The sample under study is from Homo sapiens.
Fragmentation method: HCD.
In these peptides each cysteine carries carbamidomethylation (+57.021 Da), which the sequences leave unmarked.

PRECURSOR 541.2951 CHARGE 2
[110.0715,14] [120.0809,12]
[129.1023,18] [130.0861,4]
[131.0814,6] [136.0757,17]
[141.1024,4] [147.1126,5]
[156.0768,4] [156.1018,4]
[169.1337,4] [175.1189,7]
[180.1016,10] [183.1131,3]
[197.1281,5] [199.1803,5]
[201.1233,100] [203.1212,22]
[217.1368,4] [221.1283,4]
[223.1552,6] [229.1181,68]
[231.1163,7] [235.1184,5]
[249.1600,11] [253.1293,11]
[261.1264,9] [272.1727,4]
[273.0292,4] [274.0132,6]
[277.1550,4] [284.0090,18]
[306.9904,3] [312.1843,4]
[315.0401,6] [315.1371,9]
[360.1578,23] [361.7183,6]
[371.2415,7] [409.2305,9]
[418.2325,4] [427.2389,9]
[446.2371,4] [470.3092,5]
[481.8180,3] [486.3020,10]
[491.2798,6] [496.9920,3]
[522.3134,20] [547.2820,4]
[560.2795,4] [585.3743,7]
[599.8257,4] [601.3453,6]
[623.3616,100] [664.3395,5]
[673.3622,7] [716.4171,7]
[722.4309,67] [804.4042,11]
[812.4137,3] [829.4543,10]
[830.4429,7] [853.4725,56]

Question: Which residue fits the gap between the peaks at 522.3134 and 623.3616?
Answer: The distance between the peaks is 101.0482, which fits the residue mass of threonine (T), 101.0477.

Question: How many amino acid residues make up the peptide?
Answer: A total of 9 residues.

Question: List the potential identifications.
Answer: DIMVTIRPH
Probability correct: 99%

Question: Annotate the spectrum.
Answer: 623.3616: y5, 201.1233: a2, 229.1181: b2, 722.4309: y6, 853.4725: y7, 360.1578: b3, 203.1212: internal MV-CO, 522.3134: y4, 110.0715: Imm-H, 253.1293: y2, 829.4543: b7, 427.2389: y7++, 409.2305: y3, 231.1163: internal MV, 371.2415: internal TIR, 673.3622: b6, 361.7183: y6++, 235.1184: y2-H2O, 470.3092: internal VTIR, 560.2795: b5, 156.0768: y1, 418.2325: y7-H2O++, 312.1843: y5++

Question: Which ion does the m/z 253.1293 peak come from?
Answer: m/z 253.1293 corresponds to y2, i.e. the last 2 residues (PH), charge 1+.

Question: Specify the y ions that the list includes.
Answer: y1, y2, y3, y4, y5, y6 and y7.